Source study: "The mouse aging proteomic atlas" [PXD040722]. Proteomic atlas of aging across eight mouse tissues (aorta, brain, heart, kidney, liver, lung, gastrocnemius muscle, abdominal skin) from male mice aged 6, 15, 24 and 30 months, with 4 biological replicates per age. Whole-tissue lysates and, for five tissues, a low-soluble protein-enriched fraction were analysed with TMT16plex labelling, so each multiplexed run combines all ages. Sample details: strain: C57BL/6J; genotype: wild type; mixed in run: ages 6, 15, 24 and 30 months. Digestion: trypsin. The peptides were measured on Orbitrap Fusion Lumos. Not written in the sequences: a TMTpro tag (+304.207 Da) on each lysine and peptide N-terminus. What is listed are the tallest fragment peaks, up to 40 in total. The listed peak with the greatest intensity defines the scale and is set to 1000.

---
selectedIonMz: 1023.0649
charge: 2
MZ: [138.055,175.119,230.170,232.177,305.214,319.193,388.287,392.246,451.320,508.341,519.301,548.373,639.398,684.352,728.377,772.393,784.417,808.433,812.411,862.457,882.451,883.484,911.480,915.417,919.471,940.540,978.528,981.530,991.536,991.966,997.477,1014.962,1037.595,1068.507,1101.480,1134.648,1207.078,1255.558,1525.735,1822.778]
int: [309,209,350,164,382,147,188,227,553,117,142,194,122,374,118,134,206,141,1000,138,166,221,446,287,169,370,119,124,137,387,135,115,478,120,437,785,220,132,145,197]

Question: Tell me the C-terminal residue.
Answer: That is lysine (K).

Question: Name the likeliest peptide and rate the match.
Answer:
#1 SYEQVPPPGFTSK	99%

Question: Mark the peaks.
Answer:
  305.21 tag ion
  392.25 b1
  451.32 y1
  519.30 y7^2
  639.40 y3
  684.35 b3
  784.42 a4
  812.41 b4
  883.48 a5
  911.48 b5
  940.54 y6
  1037.60 y7
  1134.65 y8

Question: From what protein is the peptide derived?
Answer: Tight junction protein 1 (Tjp1, P39447), residues 1197 to 1209.

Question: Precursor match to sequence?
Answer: The calculated m/z is 1023.0636, so the error is +1.3 ppm.